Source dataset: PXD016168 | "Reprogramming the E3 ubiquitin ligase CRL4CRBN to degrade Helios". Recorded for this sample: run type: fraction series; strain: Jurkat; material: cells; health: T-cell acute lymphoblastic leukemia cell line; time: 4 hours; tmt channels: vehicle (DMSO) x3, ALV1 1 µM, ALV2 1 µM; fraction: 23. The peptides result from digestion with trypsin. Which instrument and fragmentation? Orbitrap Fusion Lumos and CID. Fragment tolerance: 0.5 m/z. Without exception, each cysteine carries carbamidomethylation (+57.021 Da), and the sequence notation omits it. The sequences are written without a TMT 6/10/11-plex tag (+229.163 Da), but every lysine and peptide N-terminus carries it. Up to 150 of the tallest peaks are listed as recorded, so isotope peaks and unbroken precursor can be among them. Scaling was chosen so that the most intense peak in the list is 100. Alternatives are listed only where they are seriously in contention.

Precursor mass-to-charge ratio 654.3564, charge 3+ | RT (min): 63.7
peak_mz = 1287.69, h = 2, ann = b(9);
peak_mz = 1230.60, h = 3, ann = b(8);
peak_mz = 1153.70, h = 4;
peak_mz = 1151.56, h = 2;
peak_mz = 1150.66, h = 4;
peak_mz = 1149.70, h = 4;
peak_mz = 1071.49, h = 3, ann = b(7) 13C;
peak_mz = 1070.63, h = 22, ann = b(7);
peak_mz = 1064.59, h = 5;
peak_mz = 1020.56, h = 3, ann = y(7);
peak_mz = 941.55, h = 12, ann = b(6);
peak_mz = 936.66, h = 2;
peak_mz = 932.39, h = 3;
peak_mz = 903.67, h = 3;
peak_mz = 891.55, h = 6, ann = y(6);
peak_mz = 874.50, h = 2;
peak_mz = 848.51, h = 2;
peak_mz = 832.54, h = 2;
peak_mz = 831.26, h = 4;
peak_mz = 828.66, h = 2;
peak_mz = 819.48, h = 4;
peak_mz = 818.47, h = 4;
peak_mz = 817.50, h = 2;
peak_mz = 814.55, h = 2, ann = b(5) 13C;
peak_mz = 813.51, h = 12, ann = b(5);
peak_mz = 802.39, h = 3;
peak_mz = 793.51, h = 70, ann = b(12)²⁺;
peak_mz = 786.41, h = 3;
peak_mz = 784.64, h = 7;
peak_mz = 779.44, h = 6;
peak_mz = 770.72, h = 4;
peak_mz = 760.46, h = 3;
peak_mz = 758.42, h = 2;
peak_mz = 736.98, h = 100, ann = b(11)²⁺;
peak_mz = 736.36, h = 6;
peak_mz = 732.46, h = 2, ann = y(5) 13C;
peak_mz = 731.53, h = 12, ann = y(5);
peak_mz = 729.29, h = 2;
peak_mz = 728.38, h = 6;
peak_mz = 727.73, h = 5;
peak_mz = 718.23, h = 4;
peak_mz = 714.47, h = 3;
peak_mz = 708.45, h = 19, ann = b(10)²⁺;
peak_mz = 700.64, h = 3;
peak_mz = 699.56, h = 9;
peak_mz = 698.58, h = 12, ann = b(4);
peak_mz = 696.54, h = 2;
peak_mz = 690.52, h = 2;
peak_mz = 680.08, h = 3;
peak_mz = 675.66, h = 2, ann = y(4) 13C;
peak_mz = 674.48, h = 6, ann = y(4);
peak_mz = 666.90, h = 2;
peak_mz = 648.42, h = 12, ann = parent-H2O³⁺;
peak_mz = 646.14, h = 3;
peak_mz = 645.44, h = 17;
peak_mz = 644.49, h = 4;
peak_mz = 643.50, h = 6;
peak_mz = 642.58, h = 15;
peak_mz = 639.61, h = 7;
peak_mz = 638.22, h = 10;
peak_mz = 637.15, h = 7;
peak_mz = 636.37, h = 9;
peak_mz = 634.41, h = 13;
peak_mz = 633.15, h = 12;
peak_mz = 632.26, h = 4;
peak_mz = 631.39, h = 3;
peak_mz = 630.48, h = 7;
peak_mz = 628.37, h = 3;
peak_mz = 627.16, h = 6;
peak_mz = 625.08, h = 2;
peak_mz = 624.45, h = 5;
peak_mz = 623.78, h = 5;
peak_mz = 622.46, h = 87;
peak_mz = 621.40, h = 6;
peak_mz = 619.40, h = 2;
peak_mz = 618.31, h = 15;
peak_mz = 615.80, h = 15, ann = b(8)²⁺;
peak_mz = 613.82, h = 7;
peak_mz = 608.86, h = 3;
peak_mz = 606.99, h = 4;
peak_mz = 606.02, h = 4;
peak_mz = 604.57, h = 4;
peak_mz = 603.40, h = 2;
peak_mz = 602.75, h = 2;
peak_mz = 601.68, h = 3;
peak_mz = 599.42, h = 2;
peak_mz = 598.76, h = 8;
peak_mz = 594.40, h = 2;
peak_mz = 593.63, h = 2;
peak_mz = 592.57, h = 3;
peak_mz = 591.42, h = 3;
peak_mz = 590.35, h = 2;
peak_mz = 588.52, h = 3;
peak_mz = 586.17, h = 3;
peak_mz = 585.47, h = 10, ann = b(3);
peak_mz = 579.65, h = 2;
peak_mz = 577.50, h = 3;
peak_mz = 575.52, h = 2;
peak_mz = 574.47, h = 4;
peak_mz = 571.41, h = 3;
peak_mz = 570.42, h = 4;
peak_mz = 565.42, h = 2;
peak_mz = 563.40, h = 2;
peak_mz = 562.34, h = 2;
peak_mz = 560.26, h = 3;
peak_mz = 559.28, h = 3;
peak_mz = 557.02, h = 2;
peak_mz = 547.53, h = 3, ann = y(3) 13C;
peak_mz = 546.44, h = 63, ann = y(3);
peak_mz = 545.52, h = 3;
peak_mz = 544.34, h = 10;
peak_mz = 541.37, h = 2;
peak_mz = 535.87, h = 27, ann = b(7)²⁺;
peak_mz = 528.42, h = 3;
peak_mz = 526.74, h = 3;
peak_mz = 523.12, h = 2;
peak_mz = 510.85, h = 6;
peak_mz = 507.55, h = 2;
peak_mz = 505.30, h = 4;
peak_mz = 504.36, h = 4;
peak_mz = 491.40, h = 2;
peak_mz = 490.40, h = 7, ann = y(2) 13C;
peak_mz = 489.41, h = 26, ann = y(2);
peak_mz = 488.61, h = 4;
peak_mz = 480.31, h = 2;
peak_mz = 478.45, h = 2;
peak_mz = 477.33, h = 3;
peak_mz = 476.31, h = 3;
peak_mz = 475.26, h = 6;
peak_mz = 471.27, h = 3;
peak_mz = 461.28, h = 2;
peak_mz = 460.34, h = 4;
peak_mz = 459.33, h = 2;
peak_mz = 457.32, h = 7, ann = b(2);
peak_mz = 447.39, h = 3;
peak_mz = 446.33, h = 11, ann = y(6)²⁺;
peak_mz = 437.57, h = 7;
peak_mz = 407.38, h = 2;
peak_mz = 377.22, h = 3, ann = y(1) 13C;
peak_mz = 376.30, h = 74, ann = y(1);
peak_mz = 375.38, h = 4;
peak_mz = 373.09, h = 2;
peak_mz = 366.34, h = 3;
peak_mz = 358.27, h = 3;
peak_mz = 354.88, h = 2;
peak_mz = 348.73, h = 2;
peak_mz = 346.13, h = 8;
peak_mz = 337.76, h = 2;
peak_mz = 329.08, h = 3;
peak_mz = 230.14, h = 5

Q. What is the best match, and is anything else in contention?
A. QVQLDQECGQGLK
Est. probability: 0.99

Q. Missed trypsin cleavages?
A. No.